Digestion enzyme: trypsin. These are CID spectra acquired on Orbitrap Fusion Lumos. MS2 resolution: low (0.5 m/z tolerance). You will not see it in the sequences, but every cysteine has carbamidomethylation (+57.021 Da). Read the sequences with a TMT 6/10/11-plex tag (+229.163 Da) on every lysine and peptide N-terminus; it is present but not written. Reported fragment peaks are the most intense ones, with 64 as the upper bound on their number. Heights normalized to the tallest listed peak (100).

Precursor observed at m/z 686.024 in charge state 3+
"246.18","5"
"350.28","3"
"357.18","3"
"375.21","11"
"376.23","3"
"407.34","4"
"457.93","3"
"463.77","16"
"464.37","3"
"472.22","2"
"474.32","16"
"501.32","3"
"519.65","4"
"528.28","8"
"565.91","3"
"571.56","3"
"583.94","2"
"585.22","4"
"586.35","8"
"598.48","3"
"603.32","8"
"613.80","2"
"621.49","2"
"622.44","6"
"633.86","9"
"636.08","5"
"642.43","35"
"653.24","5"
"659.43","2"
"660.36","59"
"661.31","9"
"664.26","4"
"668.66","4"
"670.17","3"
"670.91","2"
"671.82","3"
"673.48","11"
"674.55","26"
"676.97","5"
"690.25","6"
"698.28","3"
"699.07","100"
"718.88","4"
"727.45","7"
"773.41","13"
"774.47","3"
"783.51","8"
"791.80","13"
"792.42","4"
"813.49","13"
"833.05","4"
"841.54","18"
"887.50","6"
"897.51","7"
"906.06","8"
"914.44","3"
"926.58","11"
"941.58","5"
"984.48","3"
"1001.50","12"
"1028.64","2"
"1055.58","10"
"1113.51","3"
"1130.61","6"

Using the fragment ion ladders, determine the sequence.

The precursor has m/z 686.024 and charge 3+, which gives a neutral mass of 2055.050 Da.

For the y series, read from the C-terminus and start from water plus a proton (19.018):
y2 246.18: +227.16 = a gap (could be A + R, or L/I + N, or Q + V, in either order)
y3 375.21: +129.03 = E
y4 474.32: +99.11 = V
y5 603.32: +129.00 = E
y6 660.36: +57.04 = G
y7 773.41: +113.05 = L/I
y8 887.50: +114.09 = N
y9 1001.50: +114.00 = N
y10 1130.61: +129.11 = E
From the final y ion to the whole peptide (MH+): 925.45 = an unread stretch

b ions read from the N-terminal end; the starting point is a proton (1.007):
b2 472.22: +471.21 = a gap (could be E + L/I, or N + Q, after taking off the terminal +229.16, in either order)
b3 586.35: +114.13 = N
b5 813.49: +227.14 = a gap (could be A + R, or L/I + N, or Q + V, in either order)
b6 926.58: +113.09 = L/I
b7 1055.58: +129.00 = E

Putting the steps together: (471.21 Da)N(227.14 Da)LENNLGEVE(227.16 Da). This is not a full sequence. Each L may be isoleucine.

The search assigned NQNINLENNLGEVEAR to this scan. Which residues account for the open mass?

Gap 471.21 -> (tmt)-NQ (471.264)
Gap 227.14 -> IN (227.127)
Gap 227.16 -> AR (227.138)
Its calculated mass is 2055.055 Da, and the precursor gives 2055.050.

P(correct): 0.99
Assigned peaks: 246.18 (y2+), 375.21 (y3+), 474.32 (y4+), 603.32 (y5+), 660.36 (y6+), 773.41 (y7+), 887.50 (y8+), 1001.50 (y9+), 501.32 (y9++), 1130.61 (y10+), 565.91 (y10++), 622.44 (y11++), 472.22 (b2+), 586.35 (b3+), 813.49 (b5+), 926.58 (b6+), 463.77 (b6++), 1055.58 (b7+), 642.43 (b9++), 699.07 (b10++), 791.80 (b12++), 841.54 (b13++), 906.06 (b14++), 941.58 (b15++), 357.18 (y3-H2O+), 984.48 (y9-NH3+), 1113.51 (y10-NH3+), 376.23 (y3+ M+1), 661.31 (y6+ M+1), 774.47 (y7+ M+1)